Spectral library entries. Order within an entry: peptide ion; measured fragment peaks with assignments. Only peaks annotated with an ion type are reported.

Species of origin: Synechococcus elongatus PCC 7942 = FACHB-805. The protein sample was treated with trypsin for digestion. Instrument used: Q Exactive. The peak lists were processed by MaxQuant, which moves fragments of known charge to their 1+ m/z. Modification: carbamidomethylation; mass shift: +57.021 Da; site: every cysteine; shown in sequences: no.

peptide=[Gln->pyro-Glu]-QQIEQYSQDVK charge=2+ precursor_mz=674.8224
129.10(179)(y1-H2O) 130.09(156)(y1-NH3) 136.08(332)(Y immonium) 147.11(387)(y1)
212.10(277)(a2) 240.10(999)(b2) 243.13(302)(internal-IE) 246.18(300)(y2)
258.11(100)(internal-EQ) 325.19(371)(a3) 331.12(202)(internal-SQD) 353.18(553)(b3)
361.21(261)(y3) 576.29(471)(y5) 739.36(294)(y6) 850.39(143)(y7-NH3)
867.43(191)(y7)
Probability: 99%

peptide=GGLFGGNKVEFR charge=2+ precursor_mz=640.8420
120.08(999)(F immonium) 175.12(222)(y1) 228.13(770)(b3) 322.19(364)(y2)
451.23(109)(y3) 550.30(122)(y4) 906.48(580)(y8) 1053.54(226)(y9)
Probability: 99%

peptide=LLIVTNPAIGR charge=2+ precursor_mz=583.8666
173.13(36)(internal-VT-CO) 175.12(136)(y1) 185.16(275)(internal-IV-CO) 199.18(934)(a2)
201.12(58)(internal-VT) 213.16(122)(internal-IV) 216.10(24)(internal-TN) 227.18(999)(b2)
232.14(81)(y2) 326.24(32)(internal-LIV) 340.26(183)(b3) 496.29(31)(y5-NH3)
513.31(349)(y5) 627.36(224)(y6) 728.40(588)(y7) 827.47(602)(y8)
940.56(499)(y9)
Probability: 99%

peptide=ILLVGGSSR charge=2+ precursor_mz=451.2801
112.09(41)(R-NH3 immonium) 158.09(75)(y1-NH3) 175.12(414)(y1) 185.16(201)(internal-LV-CO)
199.18(999)(a2) 213.16(80)(internal-LV) 227.18(955)(b2) 245.12(84)(y2-NH3)
329.18(43)(y7-H2O^2) 340.26(192)(b3) 446.20(62)(y5-NH3) 463.23(847)(y5)
562.29(672)(y6) 675.38(837)(y7)
Probability: 90%

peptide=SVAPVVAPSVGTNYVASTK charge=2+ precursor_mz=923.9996
147.11(17)(y1) 159.11(130)(a2) 169.10(105)(b2-H2O) 169.13(460)(internal-PV-CO)
171.11(16)(internal-VA) 185.09(22)(internal-PS) 187.11(184)(b2) 197.13(582)(internal-PV)
240.13(63)(b3-H2O) 248.16(16)(y2) 258.14(108)(b3) 266.15(35)(internal-PSV-H2O)
268.17(245)(internal-VAP) 284.16(26)(internal-PSV) 296.20(508)(internal-PVV) 335.19(45)(y3)
337.19(45)(b4-H2O) 355.20(110)(b4) 367.23(398)(internal-VAPV) 406.23(79)(y4)
426.27(23)(a5) 436.18(24)(internal-GTNY) 436.25(91)(b5-H2O) 454.27(124)(b5)
464.29(33)(internal-PVVAP) 505.30(35)(y5) 535.32(98)(b6-H2O) 553.33(77)(b6)
596.38(17)(a7) 606.36(42)(b7-H2O) 624.37(39)(b7) 668.36(25)(y6)
883.45(37)(y8) 940.47(136)(y9) 1039.53(32)(y10) 1126.58(34)(y11)
1205.61(43)(y12-H2O) 1223.62(999)(y12) 1294.66(398)(y13) 1393.73(107)(y14)
1492.80(14)(y15) 1589.85(56)(y16)
Probability: 99%